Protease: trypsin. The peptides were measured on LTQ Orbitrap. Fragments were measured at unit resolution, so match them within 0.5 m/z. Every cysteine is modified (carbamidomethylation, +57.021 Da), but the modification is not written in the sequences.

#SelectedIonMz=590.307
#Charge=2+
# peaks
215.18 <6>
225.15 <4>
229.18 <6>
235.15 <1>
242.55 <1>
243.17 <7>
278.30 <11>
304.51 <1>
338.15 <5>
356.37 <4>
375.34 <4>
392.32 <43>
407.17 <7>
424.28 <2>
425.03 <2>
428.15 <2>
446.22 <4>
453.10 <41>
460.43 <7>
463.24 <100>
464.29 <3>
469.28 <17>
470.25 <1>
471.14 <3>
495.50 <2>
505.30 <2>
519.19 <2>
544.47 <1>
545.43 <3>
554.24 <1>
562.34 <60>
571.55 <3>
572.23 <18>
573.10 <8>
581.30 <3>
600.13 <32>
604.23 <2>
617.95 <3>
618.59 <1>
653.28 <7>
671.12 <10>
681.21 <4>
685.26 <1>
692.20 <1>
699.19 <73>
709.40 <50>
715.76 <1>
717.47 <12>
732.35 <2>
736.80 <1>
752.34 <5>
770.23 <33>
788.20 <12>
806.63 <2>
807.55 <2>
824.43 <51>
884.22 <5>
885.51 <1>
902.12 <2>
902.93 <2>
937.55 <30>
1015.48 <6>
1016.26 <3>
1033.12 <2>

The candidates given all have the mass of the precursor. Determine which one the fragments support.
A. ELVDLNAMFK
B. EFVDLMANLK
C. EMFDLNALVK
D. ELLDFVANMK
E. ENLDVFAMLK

Answer: D, ELLDFVANMK. Matched b and y fragment ions: 5 for A, 3 for B, 3 for C, 16 for D and 2 for E.

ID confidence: 0.99
Marked peaks:
278.30: y2
392.32: y3
463.24: y4
562.34: y5
709.40: y6
824.43: y7
937.55: y8
469.28: y8(2+)
243.17: b2
356.37: b3
471.14: b4
717.47: b6
446.22: y4-17
225.15: b2-18
338.15: b3-18
1015.48: b9-18
215.18: a2
581.30: precursor-18(2+)
464.29: y4 isotope